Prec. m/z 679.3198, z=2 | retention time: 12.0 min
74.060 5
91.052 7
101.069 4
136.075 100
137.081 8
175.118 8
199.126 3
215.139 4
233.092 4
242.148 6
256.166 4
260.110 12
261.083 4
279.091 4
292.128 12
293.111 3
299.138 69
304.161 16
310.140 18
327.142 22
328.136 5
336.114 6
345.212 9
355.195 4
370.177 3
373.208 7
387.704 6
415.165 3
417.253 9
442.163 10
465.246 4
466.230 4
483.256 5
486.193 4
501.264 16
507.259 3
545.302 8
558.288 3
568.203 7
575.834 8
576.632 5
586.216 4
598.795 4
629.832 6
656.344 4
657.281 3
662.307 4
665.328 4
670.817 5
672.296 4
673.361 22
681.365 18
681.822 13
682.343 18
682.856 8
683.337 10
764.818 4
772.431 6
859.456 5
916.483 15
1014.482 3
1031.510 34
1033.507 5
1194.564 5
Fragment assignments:
175.118,y1
304.161,y2
417.253,y3
545.302,y4
673.361,y5
772.431,y6
859.456,y7
916.483,y8
1031.510,y9
1194.564,y10
442.163,b3
586.216,b5
656.344,y5-NH3
1014.482,y9-NH3
507.259,y9-H2O 2+
568.203,b5-H2O
299.138,a2
670.817,parent-NH3 2+
242.148,int(QI)
101.069,imm(Q)
136.075,imm(Y)
Proposed peptide: YYDGSVQQIER 99%
Modifications: none
Molecular formula: C59H88N16O21
Calculated mass: 1356.6310 Da
Mass error: -4.4 ppm
Intensity explained: 53%
Neutral mass: 1356.625 Da
Order not shown by the fragments: none

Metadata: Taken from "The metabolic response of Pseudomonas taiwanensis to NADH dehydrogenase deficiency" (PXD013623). The sample originates from Pseudomonas taiwanensis. Recorded for this sample: strain: VLB120; material: cells. Enzyme: trypsin. For these measurements the instrument was 6550 iFunnel Q-TOF LC/MS.